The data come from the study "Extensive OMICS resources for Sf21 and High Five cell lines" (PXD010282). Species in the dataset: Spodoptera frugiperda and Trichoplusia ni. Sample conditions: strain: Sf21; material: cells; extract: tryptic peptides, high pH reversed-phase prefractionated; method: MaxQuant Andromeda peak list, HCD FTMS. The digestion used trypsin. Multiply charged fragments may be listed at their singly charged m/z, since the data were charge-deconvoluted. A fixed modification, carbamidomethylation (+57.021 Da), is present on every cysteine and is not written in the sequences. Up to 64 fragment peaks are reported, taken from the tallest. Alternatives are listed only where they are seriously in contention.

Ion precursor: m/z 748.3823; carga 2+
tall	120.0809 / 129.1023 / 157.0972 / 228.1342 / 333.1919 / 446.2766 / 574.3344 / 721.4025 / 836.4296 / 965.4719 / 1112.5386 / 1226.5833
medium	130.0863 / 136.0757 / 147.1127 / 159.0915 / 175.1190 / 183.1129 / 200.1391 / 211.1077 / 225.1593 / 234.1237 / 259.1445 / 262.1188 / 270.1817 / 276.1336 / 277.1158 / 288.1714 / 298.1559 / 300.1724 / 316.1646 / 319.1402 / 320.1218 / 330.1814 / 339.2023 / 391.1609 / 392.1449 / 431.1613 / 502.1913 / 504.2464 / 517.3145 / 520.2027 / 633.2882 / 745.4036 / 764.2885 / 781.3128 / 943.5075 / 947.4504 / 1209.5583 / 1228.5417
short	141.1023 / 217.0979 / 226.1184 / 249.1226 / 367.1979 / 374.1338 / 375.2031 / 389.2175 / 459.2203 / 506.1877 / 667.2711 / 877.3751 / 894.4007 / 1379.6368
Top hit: GVINFEDFGALWK (prob. 0.99)
PTMs: none | Chemical formula: C72H102N16O19 | Monoisotopic mass: 1494.7507 Da | Mass error: -0.4 ppm | Explained intensity: 77% | Cleavages seen: 11 of 12 | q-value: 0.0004 | Observed mass: 1494.750 Da
Ions assigned:
- 129.1023: a2
- 333.1919: y2
- 228.1342: int IN
- 721.4025: y6
- 965.4719: y8
- 836.4296: y7
- 120.0809: imm(F)
- 1112.5386: y9
- 157.0972: b2
- 1226.5833: y10
- 446.2766: y3
- 574.3344: y5
- 147.1127: y1
- 234.1237: int NF-CO
- 159.0915: imm(W)
- 391.1609: int NFE
- 262.1188: int NF
- 270.1817: b3
- 130.0863: y1-NH3
- 517.3145: y4
- 504.2464: int INFE
- 1209.5583: y10-NH3
- 200.1391: int IN-CO
- 300.1724: int LW
- 276.1336: int FGA
- 316.1646: y2-NH3
- 392.1449: int FED
- 277.1158: int FE
- 320.1218: int DFG
- 389.2175: int FGAL
- 374.1338: int FED-H2O
- 375.2031: int INF
- 249.1226: int FE-CO
- 367.1979: b4-NH3
- 506.1877: int NFED